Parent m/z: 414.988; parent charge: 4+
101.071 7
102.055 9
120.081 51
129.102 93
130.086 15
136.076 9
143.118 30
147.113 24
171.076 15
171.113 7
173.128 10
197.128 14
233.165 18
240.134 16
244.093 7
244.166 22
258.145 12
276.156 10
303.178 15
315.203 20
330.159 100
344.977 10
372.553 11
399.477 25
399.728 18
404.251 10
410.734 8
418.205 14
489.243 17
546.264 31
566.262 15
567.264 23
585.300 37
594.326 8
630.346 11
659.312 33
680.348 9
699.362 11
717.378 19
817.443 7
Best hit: no peptide assigned
Measured neutral mass: 1655.923 Da

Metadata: Sampled organism(s): Borreliella burgdorferi. Sample conditions: run type: fraction series; strain: B31-5A4; extract: total proteome, high pH reversed-phase fractionation; fraction: fraction 5.